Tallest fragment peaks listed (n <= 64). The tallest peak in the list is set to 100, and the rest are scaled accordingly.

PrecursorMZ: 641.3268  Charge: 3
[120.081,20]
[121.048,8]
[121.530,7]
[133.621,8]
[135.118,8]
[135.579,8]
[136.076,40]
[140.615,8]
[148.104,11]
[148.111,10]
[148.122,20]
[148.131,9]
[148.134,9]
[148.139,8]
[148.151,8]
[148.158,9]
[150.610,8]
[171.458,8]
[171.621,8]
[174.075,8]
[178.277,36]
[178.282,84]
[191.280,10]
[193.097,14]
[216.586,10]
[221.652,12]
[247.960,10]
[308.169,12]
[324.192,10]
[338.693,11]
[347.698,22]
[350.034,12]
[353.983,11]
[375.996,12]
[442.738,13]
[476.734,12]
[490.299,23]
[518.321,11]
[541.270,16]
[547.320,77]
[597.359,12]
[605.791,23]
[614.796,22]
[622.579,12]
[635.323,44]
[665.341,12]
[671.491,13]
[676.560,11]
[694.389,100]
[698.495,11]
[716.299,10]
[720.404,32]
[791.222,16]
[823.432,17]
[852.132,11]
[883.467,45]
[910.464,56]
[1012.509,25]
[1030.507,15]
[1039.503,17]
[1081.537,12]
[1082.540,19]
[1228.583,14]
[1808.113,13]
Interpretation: LHGLLEGYESEFGTTIR - very strong, 99%
Mods: none
Molecular formula: C86H132N22O28
Calculated mass: 1920.9581 Da
Cleavages seen: 8 of 16
Source protein: 3D-(3,5/4)-trihydroxycyclohexane-1,2-dione hydrolase (iolD, P42415)
Residues: 354-370
Protein's organism: Bacillus subtilis
Order taken from the database: L1-G3, L4-G7, T14-R17
Peak assignments: 490.299 y4; 547.320 y5; 694.389 y6; 347.698 y6++; 823.432 y7; 910.464 y8; 1039.503 y9; 308.169 b3; 720.404 b7; 883.467 b8; 1012.509 b9; 1228.583 b11; 614.796 b11++; 338.693 y6-H2O++; 1081.537 b10-H2O; 541.270 b10-H2O++; 605.791 b11-H2O++; 635.323 prec-H2O+++; 120.081 F immonium; 136.076 Y immonium

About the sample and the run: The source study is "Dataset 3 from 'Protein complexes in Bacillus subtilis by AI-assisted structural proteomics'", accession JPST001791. Species: Bacillus subtilis subsp. subtilis str. 168. Sample conditions: strain: 168; material: cells, soluble proteome; treatment: in-cell crosslinking with DSSO; extract: crosslinked peptides enriched by cation exchange and size exclusion chromatography. The digesting enzyme was trypsin. Measured on Orbitrap Fusion Lumos.